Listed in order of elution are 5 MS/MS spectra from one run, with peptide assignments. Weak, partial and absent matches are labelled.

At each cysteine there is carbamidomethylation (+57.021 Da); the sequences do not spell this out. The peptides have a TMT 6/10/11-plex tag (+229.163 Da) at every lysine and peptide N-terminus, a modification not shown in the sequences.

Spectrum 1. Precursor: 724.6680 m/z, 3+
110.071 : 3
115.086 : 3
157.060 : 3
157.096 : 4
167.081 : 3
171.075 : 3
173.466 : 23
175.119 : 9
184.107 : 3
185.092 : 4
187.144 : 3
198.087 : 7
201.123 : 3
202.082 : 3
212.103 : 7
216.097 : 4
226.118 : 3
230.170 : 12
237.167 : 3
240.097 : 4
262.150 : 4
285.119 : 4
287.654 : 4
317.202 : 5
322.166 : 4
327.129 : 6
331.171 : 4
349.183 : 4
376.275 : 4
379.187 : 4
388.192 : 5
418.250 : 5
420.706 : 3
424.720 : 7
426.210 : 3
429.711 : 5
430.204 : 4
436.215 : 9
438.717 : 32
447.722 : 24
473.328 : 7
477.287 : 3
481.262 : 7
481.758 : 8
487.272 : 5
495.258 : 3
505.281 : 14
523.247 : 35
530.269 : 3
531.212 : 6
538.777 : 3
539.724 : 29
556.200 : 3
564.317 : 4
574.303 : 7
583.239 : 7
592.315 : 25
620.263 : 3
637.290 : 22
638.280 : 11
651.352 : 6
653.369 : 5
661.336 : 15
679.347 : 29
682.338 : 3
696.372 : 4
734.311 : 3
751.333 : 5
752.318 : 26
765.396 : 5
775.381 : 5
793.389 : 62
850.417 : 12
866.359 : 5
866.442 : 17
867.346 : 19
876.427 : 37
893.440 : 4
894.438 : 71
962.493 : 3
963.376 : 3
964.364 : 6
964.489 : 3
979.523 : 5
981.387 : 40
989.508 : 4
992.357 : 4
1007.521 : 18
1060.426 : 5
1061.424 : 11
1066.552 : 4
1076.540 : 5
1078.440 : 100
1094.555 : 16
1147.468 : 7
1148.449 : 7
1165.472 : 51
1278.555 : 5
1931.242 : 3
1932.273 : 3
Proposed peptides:
  STSSSNTLSPNDN[Deamidated]NSSSSR: 75%
  STSSSNTLSPNDNN[Deamidated]SSSSR: 20%
The peaks do not settle the modification site.
Organism: Chaetomium thermophilum
Peak labels for the first candidate:
157.10	int(SP-CO)
167.08	int(SP-H2O)
175.12	y1
184.11	int(PN-CO)
185.09	int(SP)
198.09	int(NT-H2O)
201.12	int(LS)
202.08	int(SN)
212.10	int(PN)
216.10	int(NT)
230.17	intact tag
262.15	y2
317.20	b1
327.13	int(PND)
331.17	y3-H2O
349.18	y3
418.25	b2
436.22	y4
477.29	a3
487.27	b3-H2O
505.28	b3
523.25	y5
531.21	y10-NH3++
539.72	y10++
556.20	int(PNDN[Deamidated]N)
564.32	a4
574.30	b4-H2O
583.24	y11++
592.32	b4
620.26	y6-NH3
637.29	y6
651.35	a5
661.34	b5-H2O
679.35	b5
734.31	y7-H2O
752.32	y7
765.40	a6
775.38	b6-H2O
793.39	b6
866.44	a7
867.35	y8
876.43	b7-H2O
894.44	b7
963.38	y9-H2O
964.36	y9-NH3
979.52	a8
981.39	y9
989.51	b8-H2O
1007.52	b8
1060.43	y10-H2O
1066.55	a9
1076.54	b9-H2O
1078.44	y10
1094.56	b9
1147.47	y11-H2O
1148.45	y11-NH3
1165.47	y11
1278.56	y12

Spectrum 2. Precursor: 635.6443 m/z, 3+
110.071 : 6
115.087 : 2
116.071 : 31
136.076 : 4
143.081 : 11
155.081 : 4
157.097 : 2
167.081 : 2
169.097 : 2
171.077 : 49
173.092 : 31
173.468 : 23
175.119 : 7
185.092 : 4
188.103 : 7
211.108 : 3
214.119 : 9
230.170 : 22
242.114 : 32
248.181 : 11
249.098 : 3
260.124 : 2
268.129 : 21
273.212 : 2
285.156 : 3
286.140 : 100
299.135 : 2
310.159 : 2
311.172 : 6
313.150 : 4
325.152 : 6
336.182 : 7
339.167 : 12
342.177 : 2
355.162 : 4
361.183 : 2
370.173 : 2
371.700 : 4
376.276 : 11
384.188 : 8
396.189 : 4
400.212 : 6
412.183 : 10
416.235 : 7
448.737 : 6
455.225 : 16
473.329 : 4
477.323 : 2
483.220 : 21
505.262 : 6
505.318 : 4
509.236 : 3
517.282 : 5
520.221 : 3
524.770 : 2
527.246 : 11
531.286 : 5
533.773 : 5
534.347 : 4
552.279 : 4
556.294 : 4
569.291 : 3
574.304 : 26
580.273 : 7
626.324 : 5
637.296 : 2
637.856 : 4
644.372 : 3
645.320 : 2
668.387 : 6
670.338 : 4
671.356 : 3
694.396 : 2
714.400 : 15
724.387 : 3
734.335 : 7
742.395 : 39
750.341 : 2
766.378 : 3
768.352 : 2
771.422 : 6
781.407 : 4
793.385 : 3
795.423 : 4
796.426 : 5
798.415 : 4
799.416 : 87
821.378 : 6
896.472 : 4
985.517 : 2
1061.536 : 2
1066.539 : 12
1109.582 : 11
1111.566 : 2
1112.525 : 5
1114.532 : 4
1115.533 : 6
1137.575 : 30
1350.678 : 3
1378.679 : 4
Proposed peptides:
  GAM[Oxidation]NDPSTSEYEK with an M+2 precursor: 40%
Peak labels:
136.08	imm Y
230.17	intact tag
376.28	y1
505.26	b3
505.32	y2
668.39	y3
670.34	b5-CH4SO
734.34	b5
985.52	y6

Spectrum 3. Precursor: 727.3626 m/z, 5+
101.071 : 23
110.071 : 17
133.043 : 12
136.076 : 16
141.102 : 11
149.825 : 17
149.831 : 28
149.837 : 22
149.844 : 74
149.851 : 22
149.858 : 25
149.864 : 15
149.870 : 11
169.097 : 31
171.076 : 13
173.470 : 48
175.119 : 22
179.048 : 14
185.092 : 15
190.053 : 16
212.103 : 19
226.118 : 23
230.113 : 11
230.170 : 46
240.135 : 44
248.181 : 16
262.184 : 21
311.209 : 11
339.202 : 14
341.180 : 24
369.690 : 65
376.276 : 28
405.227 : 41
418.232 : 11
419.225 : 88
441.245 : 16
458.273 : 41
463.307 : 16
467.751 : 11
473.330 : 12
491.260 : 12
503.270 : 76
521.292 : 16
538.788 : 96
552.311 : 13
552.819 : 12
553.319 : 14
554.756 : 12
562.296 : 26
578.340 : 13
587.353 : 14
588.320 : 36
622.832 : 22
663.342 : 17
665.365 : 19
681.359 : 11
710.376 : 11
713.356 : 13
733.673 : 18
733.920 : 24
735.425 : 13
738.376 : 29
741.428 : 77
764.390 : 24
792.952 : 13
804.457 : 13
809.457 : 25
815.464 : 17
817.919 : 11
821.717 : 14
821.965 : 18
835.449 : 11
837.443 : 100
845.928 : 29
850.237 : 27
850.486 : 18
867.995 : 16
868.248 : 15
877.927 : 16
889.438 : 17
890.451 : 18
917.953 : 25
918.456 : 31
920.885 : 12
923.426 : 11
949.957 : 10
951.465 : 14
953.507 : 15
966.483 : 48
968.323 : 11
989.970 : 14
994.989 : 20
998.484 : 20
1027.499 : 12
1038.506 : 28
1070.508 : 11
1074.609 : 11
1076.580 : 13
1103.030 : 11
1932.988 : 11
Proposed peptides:
  QGHEGVPAAVSTQSGPGSGAGRPSPDEM[Oxidation]PSVPVSR with an M+2 precursor: 85%
Modified residues: oxidation on M28
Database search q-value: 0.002
Organism: Chaetomium thermophilum
Peak labels:
101.07	imm Q
110.07	imm H
175.12	y1
212.10	int(GPG)
230.17	intact tag
240.14	int(PAA)
339.20	int(VPAA)
341.18	b4++
369.69	b5++
419.23	b6++
441.25	y4-NH3
458.27	y4
467.75	b7++
503.27	b8++
538.79	b9++
552.31	b3
553.32	b3 isotope
588.32	b10++
622.83	b11-H2O++
663.34	b4-H2O
681.36	b4
710.38	a5
738.38	b5
741.43	y7
837.44	b6
845.93	y17-CH4SO++
877.93	y17++
917.95	y19-CH4SO++
918.46	y19-CH4SO++ isotope
949.96	y19++
953.51	y9-CH4SO
966.48	y20-CH4SO++
989.97	y20-NH3++
998.48	y20++
1038.51	y22-CH4SO++
1070.51	y22++
1076.58	b9

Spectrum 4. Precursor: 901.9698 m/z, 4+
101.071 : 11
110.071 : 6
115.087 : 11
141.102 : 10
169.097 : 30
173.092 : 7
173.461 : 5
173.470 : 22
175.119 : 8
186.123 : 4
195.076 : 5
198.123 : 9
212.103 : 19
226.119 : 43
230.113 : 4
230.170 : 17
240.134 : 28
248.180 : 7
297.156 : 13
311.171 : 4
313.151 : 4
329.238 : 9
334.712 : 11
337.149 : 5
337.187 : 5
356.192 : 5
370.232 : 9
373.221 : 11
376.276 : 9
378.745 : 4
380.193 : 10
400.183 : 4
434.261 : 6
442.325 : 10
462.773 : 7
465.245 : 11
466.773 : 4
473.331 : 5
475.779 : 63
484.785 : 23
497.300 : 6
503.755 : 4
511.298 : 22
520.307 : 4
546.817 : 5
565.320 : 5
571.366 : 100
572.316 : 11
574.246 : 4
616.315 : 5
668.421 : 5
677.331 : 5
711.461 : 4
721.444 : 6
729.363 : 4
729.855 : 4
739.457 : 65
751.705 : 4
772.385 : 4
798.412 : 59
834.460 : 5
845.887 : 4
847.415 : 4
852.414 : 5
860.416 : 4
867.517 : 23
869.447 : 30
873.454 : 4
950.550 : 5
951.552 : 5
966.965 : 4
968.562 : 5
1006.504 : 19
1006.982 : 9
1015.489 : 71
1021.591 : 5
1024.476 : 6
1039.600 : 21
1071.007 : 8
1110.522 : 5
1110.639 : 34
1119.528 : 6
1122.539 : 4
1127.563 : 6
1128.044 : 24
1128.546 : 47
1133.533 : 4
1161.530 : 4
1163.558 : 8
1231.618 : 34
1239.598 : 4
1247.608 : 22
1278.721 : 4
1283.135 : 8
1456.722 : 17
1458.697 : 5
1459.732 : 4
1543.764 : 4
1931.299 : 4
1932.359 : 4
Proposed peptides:
  VLEPAQTAAPAAPQPQSSSSPQPQHAPEAQPTR with an M+1 precursor: 99%
Modified residues: only the fixed ones
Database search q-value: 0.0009
Organism: Chaetomium thermophilum
Peak labels:
101.07	imm Q
110.07	imm H
141.10	int(PA-CO)
169.10	int(PA)
173.09	int(TA)
175.12	y1
198.12	int(PQ-CO)
212.10	int(QT-H2O)
226.12	int(PQ)
230.11	int(QT)
230.17	intact tag
240.13	int(AAP)
297.16	int(PAQ)
311.17	int(AAPA)
313.15	int(PQS)
329.24	b1
337.19	int(PAAP)
356.19	y3-NH3
373.22	y3
400.18	int(PQSS)
442.33	b2
465.25	int(PAAPQ)
503.76	y9++
571.37	b3
572.32	y5
574.25	int(PQSSSS)
616.32	y11++
668.42	b4
677.33	y19+++
711.46	a5
721.44	b5-H2O
739.46	b5
772.39	y14++
798.41	y7
852.41	y8-NH3
867.52	b6
869.45	y8
950.55	b7-H2O
951.55	b7-H2O isotope
966.97	y18++
968.56	b7
1006.50	y9
1006.98	y19-NH3++
1015.49	y19++
1021.59	b8-H2O
1039.60	b8
1071.01	y20-NH3++
1110.64	b9
1119.53	y21-NH3++
1128.04	y21++
1128.55	y21++ isotope
1163.56	y22++
1231.62	y11
1247.61	y24++
1278.72	b11
1283.14	y25++
1456.72	y13
1459.73	y29-H2O++
1543.76	y14

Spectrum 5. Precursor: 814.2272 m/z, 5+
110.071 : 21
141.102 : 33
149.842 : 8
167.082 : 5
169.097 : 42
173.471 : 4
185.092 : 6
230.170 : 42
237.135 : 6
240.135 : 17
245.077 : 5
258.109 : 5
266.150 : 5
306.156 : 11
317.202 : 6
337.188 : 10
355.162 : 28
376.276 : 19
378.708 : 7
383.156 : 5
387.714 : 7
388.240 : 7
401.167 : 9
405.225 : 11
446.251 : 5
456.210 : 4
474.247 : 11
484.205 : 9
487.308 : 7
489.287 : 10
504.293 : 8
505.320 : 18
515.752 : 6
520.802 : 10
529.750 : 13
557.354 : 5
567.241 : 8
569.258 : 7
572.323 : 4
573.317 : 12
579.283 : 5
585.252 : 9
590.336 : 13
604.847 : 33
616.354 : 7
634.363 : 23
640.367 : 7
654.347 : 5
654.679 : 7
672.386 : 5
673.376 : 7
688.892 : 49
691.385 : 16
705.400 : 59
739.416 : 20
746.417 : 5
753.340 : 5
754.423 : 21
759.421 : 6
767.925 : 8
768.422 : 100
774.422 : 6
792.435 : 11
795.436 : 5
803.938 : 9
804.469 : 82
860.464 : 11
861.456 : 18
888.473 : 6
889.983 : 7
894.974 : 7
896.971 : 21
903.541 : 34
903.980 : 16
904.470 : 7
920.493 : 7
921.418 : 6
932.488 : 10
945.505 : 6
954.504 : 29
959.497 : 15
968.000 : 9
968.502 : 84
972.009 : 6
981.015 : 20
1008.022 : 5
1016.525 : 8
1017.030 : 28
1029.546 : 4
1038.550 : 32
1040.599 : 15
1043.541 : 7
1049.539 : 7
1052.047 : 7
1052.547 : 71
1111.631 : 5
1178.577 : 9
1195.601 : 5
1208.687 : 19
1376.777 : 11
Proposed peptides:
  SATTTTQEEKPSSEPAPAADETPAPAHVVAEEK with an M+3 precursor: 99%
Modified residues: only the fixed ones
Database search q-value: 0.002
Organism: Chaetomium thermophilum
Peak labels:
110.07	imm H
141.10	int(PA-CO)
167.08	int(PS-H2O)
169.10	int(PA)
185.09	int(PS)
230.17	intact tag
237.14	int(HV)
240.14	int(APA)
245.08	int(DE)
258.11	int(QE)
266.15	int(PAP)
306.16	int(PAH)
317.20	b1
337.19	int(PAPA)
355.16	int(PAAD)
376.28	y1
388.24	b2
401.17	int(PSSE)
405.23	int(PAHV)
474.25	int(PAPAH)
484.21	int(PAADE)
487.31	y2-H2O
489.29	b3
504.29	int(PAHVV)
505.32	y2
520.80	y7++
569.26	int(PSSEPA)
572.32	b4-H2O
573.32	int(PAPAHV)
585.25	int(PAADET)
590.34	b4
604.85	y9++
616.35	y3-H2O
634.36	y3
640.37	y10++
654.35	y17+++
654.68	y17+++ isotope
673.38	b5-H2O
688.89	y11++
691.39	b5
705.40	y4
739.42	y12++
759.42	b10-H2O++
768.42	b10++
774.42	b6-H2O
792.44	b6
803.94	y13++
804.47	y5
860.46	b12++
861.46	y14++
894.97	b13-H2O++
896.97	y15++
903.54	y6
903.98	b13++
920.49	b7
932.49	y16++
959.50	b14-H2O++
968.50	b14++
972.01	y17-H2O++
981.02	y17++
1008.02	b15-H2O++
1016.53	y18++
1017.03	b15++
1040.60	y7
1043.54	b16-H2O++
1049.54	b8
1052.55	b16++
1111.63	y8
1178.58	b9
1208.69	y9
1376.78	y11

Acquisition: This sample is of Thermochaetoides thermophila origin. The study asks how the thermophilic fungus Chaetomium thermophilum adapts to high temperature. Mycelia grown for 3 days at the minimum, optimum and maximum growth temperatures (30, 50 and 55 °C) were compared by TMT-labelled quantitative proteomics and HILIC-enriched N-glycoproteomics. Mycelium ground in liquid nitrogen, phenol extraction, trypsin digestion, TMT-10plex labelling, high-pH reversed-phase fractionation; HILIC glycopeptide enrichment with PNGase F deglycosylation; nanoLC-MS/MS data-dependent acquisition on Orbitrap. Conditions of this sample: strain: CGMCC 3.17990; material: mycelium; medium: CCM medium; time: 3 days growth; temperature: 30, 50 and 55 °C mixed in one TMT set; fraction: 1. Digestion of the proteins employed trypsin. Instrument = Q Exactive Plus; fragmentation = HCD.